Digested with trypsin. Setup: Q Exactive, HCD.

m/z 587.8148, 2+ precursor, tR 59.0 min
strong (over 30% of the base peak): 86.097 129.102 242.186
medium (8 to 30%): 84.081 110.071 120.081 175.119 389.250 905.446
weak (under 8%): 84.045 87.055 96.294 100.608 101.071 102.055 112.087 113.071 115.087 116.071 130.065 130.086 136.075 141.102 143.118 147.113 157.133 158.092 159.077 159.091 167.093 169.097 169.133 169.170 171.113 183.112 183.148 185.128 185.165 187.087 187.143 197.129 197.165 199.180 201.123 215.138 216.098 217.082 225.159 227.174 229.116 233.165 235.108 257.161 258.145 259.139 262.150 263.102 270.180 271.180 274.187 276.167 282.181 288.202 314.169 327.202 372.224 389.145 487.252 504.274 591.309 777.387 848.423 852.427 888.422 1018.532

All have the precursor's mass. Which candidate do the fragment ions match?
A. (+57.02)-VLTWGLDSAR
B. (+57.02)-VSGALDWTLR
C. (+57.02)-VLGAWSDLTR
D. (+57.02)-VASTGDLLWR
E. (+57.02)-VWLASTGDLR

Choose C, (+57.02)-VLGAWSDLTR.

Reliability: 90%
Assigned peaks:
m/z 86.097: imm L/I
m/z 112.087: imm R-NH3
m/z 129.102: a1
m/z 143.118: int LG-CO
m/z 158.092: y1-NH3
m/z 159.091: imm W
m/z 171.113: int LG
m/z 175.119: y1
m/z 187.143: int LT-CO
m/z 197.129: int LT-H2O
m/z 201.123: int DL-CO
m/z 215.138: int LT
m/z 229.116: int DL
m/z 242.186: a2
m/z 259.139: y2-NH3
m/z 270.180: b2
m/z 276.167: y2
m/z 327.202: b3
m/z 372.224: y3-NH3
m/z 389.145: int WSD
m/z 389.250: y3
m/z 487.252: y4-NH3
m/z 504.274: y4
m/z 591.309: y5
m/z 777.387: y6
m/z 848.423: y7
m/z 888.422: y8-NH3
m/z 905.446: y8
m/z 1018.532: y9